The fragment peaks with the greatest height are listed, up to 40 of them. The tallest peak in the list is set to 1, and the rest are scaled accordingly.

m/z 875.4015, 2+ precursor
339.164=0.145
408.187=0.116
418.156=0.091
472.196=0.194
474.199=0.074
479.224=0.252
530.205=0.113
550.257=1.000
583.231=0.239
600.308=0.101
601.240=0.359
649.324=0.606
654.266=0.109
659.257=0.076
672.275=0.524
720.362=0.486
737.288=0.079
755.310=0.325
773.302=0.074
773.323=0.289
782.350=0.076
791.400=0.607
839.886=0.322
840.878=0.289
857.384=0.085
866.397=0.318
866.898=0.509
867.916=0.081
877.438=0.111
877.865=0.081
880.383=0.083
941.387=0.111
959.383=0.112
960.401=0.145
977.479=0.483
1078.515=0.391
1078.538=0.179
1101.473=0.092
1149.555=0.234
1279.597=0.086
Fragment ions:
339.164 → b4-H2O
408.187 → y3
472.196 → b5
479.224 → y4
530.205 → internal PSTDE
550.257 → y5
583.231 → b6-H2O
601.240 → b6
649.324 → y6
654.266 → b7-H2O
672.275 → b7
720.362 → y7
755.310 → b8-H2O
773.323 → b8
782.350 → y15-H2O^2
791.400 → y8
839.886 → y16^2
866.397 → p-H2O^2
866.898 → p-NH3^2
941.387 → b9-H2O
977.479 → y9
1078.538 → y10
1101.473 → b11
1149.555 → y11
First choice: APSTDEATWAAVAAC[Carbamidomethyl]TK
Chance of being right: 0.99
Runners-up: none close
Theoretical neutral mass: 1748.8039 Da | Intensity explained: 80% | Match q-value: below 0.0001 | Observed mass: 1748.788 Da

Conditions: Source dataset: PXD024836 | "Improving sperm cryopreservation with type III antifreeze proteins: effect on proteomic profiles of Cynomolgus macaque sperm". Sample details: organism: Macaca fascicularis; material: sperm. The protein sample was treated with trypsin for digestion. The mass spectrometer used for acquisition was timsTOF Pro.